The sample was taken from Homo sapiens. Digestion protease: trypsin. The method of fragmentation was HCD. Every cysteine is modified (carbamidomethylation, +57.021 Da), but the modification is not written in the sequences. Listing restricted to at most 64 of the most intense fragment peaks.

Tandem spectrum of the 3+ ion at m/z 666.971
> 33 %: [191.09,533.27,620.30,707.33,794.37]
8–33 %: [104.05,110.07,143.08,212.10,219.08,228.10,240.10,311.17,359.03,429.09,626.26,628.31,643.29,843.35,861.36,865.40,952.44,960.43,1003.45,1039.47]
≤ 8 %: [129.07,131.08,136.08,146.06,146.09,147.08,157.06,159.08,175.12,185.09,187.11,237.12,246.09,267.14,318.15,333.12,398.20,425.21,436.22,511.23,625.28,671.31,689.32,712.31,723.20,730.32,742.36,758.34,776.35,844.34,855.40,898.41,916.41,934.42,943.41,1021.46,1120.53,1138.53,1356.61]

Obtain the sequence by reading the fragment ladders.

The neutral mass calculated from the precursor m/z 666.971 and charge 3+ is 1997.891 Da.

y ladder (C-terminus first), start = water + proton (19.018):
y1 175.12: +156.10 = R
y ion 436.22: +261.10 = possibly F + N (order not shown)
y ion 533.27: +97.05 = P
y ion 620.30: +87.03 = S
y ion 707.33: +87.03 = S
y ion 794.37: +87.04 = S
y ion 865.40: +71.03 = A
y ion 952.44: +87.04 = S
y ion 1039.47: +87.03 = S
y ion 1138.53: +99.06 = V
y ion 1356.61: +218.08 = possibly A + M(+15.99), or M + S (order not shown)
Last y ion to MH+: 642.29 = a stretch that the mass alone does not identify

Reading the b ions from the N-terminus, with a proton (1.007) as the start:
b2 219.08: +218.07 = possibly A + M(+15.99), or M + S (order not shown)
b3 333.12: +114.04 = N
b ion 643.29: +310.17 = a stretch that the mass alone does not identify
b ion 730.32: +87.03 = S
b ion 861.36: +131.04 = M
b ion 960.43: +99.07 = V

These singly charged ions give only part of the sequence: [218.07]N[310.17]SMVSSASSSP[261.10]R.

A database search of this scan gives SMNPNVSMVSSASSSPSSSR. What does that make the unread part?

SM weighs 218.073, for the gap of 218.07.
PNV weighs 310.164, for the gap of 310.17.
SSS weighs 261.096, for the gap of 261.10.
The peptide's calculated mass is 1997.878 Da.

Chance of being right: 99%
What each peak is: 794.37 (y8), 533.27 (y5), 707.33 (y7), 620.30 (y6), 191.09 (a2), 219.08 (b2), 1039.47 (y11), 865.40 (y9), 643.29 (b6), 952.44 (y10), 861.36 (b8), 212.10 (NP internal), 104.05 (M immonium), 311.17 (PNV internal), 626.26 (b6-NH3), 843.35 (b8-H2O), 628.31 (PNVSMV internal), 960.43 (b9), 398.20 (PNVS internal), 175.12 (y1), 333.12 (b3), 159.08 (SA internal), 712.31 (b7-H2O), 1021.46 (y11-H2O), 776.35 (y8-H2O), 730.32 (b7), 436.22 (y4), 1138.53 (y12), 1120.53 (y12-H2O), 425.21 (NPNV internal), 844.34 (b8-NH3), 625.28 (b6-H2O), 131.08 (SA-CO internal), 1356.61 (y14), 185.09 (SP internal), 246.09 (MN internal), 318.15 (VSM internal), 689.32 (y7-H2O), 511.23 (y11-H2O²⁺), 943.41 (b9-NH3), 187.11 (VS internal), 267.14 (y5²⁺), 934.42 (y10-H2O)